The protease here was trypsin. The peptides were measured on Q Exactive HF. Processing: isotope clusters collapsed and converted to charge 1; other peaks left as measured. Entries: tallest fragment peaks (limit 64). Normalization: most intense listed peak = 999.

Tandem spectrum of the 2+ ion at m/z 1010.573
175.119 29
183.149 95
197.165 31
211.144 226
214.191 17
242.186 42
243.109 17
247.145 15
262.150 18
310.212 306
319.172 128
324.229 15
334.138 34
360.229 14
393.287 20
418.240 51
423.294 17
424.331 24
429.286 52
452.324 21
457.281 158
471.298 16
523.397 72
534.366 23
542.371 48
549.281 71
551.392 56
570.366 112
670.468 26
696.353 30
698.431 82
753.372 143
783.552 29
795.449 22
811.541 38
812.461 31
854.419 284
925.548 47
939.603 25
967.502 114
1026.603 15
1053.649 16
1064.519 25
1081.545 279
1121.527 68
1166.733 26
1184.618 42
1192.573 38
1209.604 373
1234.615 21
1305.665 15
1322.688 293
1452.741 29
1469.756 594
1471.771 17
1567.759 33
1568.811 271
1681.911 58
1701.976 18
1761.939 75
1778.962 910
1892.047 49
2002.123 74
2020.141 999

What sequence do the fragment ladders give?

The precursor sits at m/z 1010.573 with charge 2+, so the neutral mass is 2019.131 Da.

y ladder as read from the C-terminus, with water plus a proton (19.018) as the base:
y1 175.119: +156.101 = R
y2 262.150: +87.031 = S
y3 319.172: +57.022 = G
y4 418.240: +99.068 = V
y5 549.281: +131.041 = M
y6 696.353: +147.072 = F
y7 753.372: +57.019 = G
y8 854.419: +101.047 = T
y9 967.502: +113.083 = L/I
y10 1081.545: +114.043 = N
y11 1209.604: +128.059 = Q
y12 1322.688: +113.084 = L/I
y13 1469.756: +147.068 = F
y14 1568.811: +99.055 = V
y15 1681.911: +113.100 = L/I
y16 1778.962: +97.051 = P
y17 1892.047: +113.085 = L/I
What remains between the final y ion and the whole peptide (MH+)? 128.09 = K

The b series is read from the N-terminus and starts from a proton (1.007):
b2 242.186: +241.179 = possibly K + L/I
b4 452.324: +210.138 = possibly L/I + P
b5 551.392: +99.068 = V
b7 811.541: +260.149 = possibly F + L/I
b8 939.603: +128.062 = Q
b9 1053.649: +114.046 = N
b10 1166.733: +113.084 = L/I
b(n) 1701.976: +535.243 = a gap (residues unknown)
From the last b ion to the whole peptide (MH+, less water): 300.15 = a gap (residues unknown)

The spectrum is assigned to KIPLVFLQNITGFMVGSR, calculated mass 2019.134 Da. Caveat: nothing in these steps tells L from I.

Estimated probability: 99%
Matched peaks: y1 at 175.12 | y2 at 262.15 | y3 at 319.17 | y4 at 418.24 | y5 at 549.28 | y6 at 696.35 | y7 at 753.37 | y8 at 854.42 | y9 at 967.50 | y10 at 1081.55 | y11 at 1209.60 | y12 at 1322.69 | y13 at 1469.76 | y14 at 1568.81 | y15 at 1681.91 | y16 at 1778.96 | y17 at 1892.05 | b2 at 242.19 | b4 at 452.32 | b5 at 551.39 | b7 at 811.54 | b8 at 939.60 | b9 at 1053.65 | b10 at 1166.73 | b15 at 1701.98 | y10-17 at 1064.52 | y11-17 at 1192.57 | y12-17 at 1305.67 | y13-17 at 1452.74 | y16-17 at 1761.94 | b5-17 at 534.37 | a2 at 214.19 | a4 at 424.33 | a5 at 523.40 | a7 at 783.55 | precursor at 2020.14 | int. IP-28 at 183.15 | int. IP at 211.14 | int. QN at 243.11 | int. VF at 247.15 | int. PLV at 310.21 | int. IPL at 324.23 | int. LVF at 360.23 | int. IPLV at 423.29 | int. PLVF at 457.28 | int. PLVFL at 570.37